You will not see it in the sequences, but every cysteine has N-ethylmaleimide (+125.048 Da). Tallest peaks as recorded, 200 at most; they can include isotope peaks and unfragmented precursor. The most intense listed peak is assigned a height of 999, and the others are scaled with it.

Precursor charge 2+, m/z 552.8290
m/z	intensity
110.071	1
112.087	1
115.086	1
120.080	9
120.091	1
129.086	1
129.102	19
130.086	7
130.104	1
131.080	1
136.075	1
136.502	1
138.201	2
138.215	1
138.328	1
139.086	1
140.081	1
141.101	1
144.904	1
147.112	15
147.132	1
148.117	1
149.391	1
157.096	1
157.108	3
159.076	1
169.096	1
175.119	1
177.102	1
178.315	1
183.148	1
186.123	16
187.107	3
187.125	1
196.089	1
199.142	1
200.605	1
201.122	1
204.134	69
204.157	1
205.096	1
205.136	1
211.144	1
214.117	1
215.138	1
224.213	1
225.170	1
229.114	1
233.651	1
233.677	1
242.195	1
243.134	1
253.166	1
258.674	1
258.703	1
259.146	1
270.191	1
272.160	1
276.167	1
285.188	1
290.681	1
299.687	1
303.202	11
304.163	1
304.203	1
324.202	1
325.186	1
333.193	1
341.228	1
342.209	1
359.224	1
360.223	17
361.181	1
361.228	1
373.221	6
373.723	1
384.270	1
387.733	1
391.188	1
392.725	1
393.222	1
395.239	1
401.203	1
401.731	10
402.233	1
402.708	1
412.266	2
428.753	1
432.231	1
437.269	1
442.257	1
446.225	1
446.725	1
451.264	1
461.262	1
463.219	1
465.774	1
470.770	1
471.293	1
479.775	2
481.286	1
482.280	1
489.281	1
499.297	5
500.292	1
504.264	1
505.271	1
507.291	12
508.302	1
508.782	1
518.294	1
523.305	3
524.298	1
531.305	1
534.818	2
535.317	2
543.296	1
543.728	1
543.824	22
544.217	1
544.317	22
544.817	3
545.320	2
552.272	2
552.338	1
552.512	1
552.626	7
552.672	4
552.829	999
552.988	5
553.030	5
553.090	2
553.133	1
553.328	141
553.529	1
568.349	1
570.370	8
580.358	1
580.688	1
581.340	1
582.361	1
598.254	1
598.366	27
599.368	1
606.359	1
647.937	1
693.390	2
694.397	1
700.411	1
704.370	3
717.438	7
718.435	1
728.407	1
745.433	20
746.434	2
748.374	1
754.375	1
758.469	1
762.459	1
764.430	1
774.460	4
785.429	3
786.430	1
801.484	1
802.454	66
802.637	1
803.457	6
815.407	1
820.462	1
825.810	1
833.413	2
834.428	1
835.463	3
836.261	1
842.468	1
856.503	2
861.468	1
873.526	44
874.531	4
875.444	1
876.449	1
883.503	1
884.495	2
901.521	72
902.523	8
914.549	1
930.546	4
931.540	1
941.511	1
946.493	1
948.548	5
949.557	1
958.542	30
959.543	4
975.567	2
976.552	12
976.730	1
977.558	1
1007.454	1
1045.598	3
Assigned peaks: 112.087 is immonium R-NH3; 120.080 is immonium F; 129.102 is y1-H2O; 130.086 is y1-NH3; 130.104 is y1-H2O M+1; 147.112 is y1; 148.117 is y1 M+1; 157.096 is int GV; 177.102 is int FG-CO; 186.123 is y2-H2O; 187.107 is y2-NH3; 187.125 is y2-H2O M+1; 204.134 is y2; 205.096 is int FG; 205.136 is y2 M+1; 214.117 is int GVG; 242.195 is a2; 253.166 is b2-NH3; 270.191 is b2; 285.188 is y3-H2O; 290.681 is b6-H2O²⁺; 299.687 is b6²⁺; 303.202 is y3; 304.163 is int VFG; 304.203 is y3 M+1; 324.202 is b3-NH3; 341.228 is b3; 360.223 is y4; 361.228 is y4 M+1; 373.221 is b7²⁺; 373.723 is b7²⁺ M+1; 384.270 is a4; 392.725 is b8-H2O²⁺; 395.239 is b4-NH3; 401.731 is b8²⁺; 402.233 is b8²⁺ M+1; 412.266 is b4; 442.257 is b9-H2O²⁺; 451.264 is b9²⁺; 465.774 is y10-H2O²⁺; 470.770 is b10-H2O²⁺; 479.775 is b10²⁺; 481.286 is b5-H2O; 499.297 is b5; 507.291 is y5; 543.824 is precursor-H2O²⁺; 544.317 is precursor-NH3²⁺; 544.817 is precursor-NH3²⁺ M+1; 545.320 is precursor-NH3²⁺ M+2; 552.829 is precursor²⁺; 570.370 is a6; 580.358 is b6-H2O; 581.340 is b6-NH3; 598.366 is b6; 599.368 is b6 M+1; 606.359 is y6; 693.390 is y7; 694.397 is y7 M+1; 717.438 is a7; 718.435 is a7 M+1; 728.407 is b7-NH3; 745.433 is b7; 746.434 is b7 M+1; 764.430 is y8; 774.460 is a8; 785.429 is b8-NH3; 786.430 is b8-NH3 M+1; 802.454 is b8; 803.457 is b8 M+1; 835.463 is y9; 873.526 is a9; 874.531 is a9 M+1; 884.495 is b9-NH3; 901.521 is b9; 902.523 is b9 M+1; 930.546 is y10-H2O; 941.511 is b10-NH3; 948.548 is y10; 949.557 is y10 M+1; 958.542 is b10; 959.543 is b10 M+1
Peptide: RLAASVFGVGK (very high)
Molecular formula: C50H85N15O13 | Monoisotopic mass: 1103.6451 Da | Matched intensity: 86% | Bond coverage: 10 of 10
Looks chimeric with: SALEWGSQVK, 2+, precursor 552.79. Ions: 159.076 is b2; 272.160 is b3; 401.203 is b4; 518.294 is y5; 704.370 is y6; 833.413 is y7; 946.493 is y8

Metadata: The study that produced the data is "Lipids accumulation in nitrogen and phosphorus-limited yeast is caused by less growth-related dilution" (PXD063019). The study's record names Yarrowia lipolytica and Rhodotorula toruloides. Recorded for this sample: strain: IFO0880; material: cells; method: label-free data-dependent acquisition, Orbitrap Fusion Lumos. Enzyme: trypsin. Acquired with HCD fragmentation.